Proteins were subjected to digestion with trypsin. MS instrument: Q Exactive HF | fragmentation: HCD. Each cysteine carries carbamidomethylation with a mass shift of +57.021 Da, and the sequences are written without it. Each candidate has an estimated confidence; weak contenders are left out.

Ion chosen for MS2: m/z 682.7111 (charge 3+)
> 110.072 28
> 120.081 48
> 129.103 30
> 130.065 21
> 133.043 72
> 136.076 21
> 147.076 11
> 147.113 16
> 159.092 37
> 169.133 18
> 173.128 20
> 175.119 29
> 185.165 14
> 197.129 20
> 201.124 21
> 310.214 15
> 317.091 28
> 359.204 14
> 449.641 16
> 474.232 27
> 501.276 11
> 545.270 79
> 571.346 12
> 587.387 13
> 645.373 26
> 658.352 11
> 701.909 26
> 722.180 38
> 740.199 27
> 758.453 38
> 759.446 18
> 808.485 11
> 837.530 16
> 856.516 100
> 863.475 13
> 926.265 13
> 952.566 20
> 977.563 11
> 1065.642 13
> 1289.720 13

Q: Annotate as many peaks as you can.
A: {"856.52": "y15++", "133.04": "immonium C(cam)", "758.45": "y13++", "175.12": "y1+", "110.07": "immonium H", "317.09": "b3-H2O+", "701.91": "y12++", "645.37": "y11++", "952.57": "y8+", "837.53": "y7+", "310.21": "internal PVL", "1289.72": "y11+", "587.39": "y5+", "1065.64": "y9+", "571.35": "y15+++", "147.08": "a2+"}

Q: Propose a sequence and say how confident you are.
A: SSCPVLISHLDHLVLTVR [0.99]